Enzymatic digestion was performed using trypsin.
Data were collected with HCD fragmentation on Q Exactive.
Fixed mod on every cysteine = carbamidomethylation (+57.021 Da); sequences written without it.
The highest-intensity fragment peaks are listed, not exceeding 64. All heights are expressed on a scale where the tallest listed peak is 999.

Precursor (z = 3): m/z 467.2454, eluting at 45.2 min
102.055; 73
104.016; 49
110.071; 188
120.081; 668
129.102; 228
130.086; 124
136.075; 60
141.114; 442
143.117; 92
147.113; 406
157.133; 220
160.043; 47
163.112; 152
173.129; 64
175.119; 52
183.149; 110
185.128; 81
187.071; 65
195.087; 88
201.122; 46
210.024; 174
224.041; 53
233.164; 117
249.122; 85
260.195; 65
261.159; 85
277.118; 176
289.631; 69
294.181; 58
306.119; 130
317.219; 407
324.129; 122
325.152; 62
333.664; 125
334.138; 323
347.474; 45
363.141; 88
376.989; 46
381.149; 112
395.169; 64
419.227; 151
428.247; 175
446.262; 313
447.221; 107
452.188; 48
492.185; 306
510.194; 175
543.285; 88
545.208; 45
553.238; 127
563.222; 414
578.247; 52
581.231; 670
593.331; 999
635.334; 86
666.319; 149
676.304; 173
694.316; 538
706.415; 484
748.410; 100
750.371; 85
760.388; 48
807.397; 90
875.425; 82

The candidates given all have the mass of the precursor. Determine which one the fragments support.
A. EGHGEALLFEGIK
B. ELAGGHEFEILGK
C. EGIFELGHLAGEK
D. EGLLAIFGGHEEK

EGHGEALLFEGIK, choice A.

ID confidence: firm, 99%
Peak annotations: {"y1 +K": 147.11, "y2 +I": 260.20, "y3 +G": 317.22, "y4 +E": 446.26, "y5 +F": 593.33, "y6 +L": 706.42, "b2 +EG": 187.07, "b3 +H": 324.13, "b4 +G": 381.15, "b5 +E": 510.19, "b6 +A": 581.23, "b7 +L": 694.32, "b8 +L": 807.40, "y1-H2O": 129.10, "y1-NH3": 130.09, "y4-H2O": 428.25, "b3-H2O": 306.12, "b4-H2O": 363.14, "b5-H2O": 492.19, "b6-H2O": 563.22, "b7-H2O": 676.30, "a1": 102.06, "a6": 553.24, "a7": 666.32, "int(AL-CO)": 157.13, "int(AL)": 185.13, "int(GH)": 195.09, "int(LF-CO)": 233.16, "int(FE-CO)": 249.12, "int(LF)": 261.16, "int(FE)": 277.12, "int(FEG)": 334.14, "int(HGEA)": 395.17, "int(LFEG)": 447.22, "imm H": 110.07, "imm F": 120.08}